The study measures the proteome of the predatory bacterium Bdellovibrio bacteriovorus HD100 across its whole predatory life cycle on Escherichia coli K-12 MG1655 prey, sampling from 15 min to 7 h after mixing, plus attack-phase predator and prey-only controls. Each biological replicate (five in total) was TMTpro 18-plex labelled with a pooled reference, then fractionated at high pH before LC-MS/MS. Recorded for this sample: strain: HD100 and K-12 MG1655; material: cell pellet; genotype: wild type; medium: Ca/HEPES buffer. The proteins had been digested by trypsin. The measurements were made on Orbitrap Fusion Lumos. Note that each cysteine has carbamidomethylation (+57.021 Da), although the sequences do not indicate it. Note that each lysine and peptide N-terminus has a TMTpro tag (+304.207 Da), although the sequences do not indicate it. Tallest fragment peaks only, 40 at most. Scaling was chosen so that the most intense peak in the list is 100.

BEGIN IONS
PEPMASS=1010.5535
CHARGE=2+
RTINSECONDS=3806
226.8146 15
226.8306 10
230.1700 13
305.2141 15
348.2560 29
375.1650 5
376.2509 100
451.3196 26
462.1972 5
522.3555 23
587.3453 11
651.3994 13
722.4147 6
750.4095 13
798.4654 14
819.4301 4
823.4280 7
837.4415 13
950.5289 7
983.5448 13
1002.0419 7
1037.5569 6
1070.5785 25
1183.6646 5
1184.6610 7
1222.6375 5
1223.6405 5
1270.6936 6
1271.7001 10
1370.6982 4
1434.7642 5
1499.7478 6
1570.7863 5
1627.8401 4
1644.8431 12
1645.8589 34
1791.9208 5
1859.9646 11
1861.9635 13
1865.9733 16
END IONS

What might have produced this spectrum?
- APNYSISGQFEAK	0.99

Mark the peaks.
ion	m/z
y1 +K	451.3196
y2 +A	522.3555
y3 +E	651.3994
y4 +F	798.4654
y6 +GQ	983.5448
y7 +S	1070.5785
y8 +I	1183.6646
y9 +S	1270.6936
y12 +PNY	1644.8431
b1 +A	376.2509
b3 +PN	587.3453
b4 +Y	750.4095
b5 +S	837.4415
b6 +I	950.5289
b7 +S	1037.5569
b9 +GQ	1222.6375
y12-NH3	1627.8401
b5-H2O	819.4301
a1	348.2560
a4	722.4147
prec-NH3++	1002.0419
int PNY	375.1650
int PNYS	462.1972
tag ion	305.2141
y8 M+1	1184.6610
b9 M+1	1223.6405

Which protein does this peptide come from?
Uncharacterized protein (Bd0952, Q6MPA7), residues 154 to 166.